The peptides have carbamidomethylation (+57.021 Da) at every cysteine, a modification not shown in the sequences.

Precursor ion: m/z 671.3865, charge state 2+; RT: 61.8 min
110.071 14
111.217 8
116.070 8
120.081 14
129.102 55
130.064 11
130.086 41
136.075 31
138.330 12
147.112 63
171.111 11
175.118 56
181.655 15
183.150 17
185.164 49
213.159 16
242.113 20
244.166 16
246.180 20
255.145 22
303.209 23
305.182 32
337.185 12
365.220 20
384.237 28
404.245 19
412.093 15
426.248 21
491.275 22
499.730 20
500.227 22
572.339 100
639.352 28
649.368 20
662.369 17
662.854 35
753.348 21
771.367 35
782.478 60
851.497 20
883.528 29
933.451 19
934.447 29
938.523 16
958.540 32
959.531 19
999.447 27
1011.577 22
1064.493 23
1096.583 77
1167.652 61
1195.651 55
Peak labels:
  129.102 y1-H2O
  130.086 y1-NH3
  147.112 y1
  246.180 y2
  384.237 b3
  404.245 y4
  426.248 b7^2+
  491.275 y5
  662.369 precursor-H2O^2+
  851.497 b7
  938.523 b8
  958.540 y9
  1096.583 b10
  1167.652 a11
  1195.651 b11
Likeliest peptide: VQRPLWASTGVK, probability 90%
Modified residues: none
Elemental formula: C61H100N18O16
Calculated monoisotopic mass: 1340.7565 Da
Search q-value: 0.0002
Protein: Transaldolase (tal, P9WG33)
Position in protein: 265-276
Protein's organism: Mycobacterium tuberculosis

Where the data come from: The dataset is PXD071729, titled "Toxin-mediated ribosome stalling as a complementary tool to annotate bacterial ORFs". Organism of origin: Mycobacterium tuberculosis H37Rv. The protease here was trypsin. Acquired on Orbitrap Eclipse.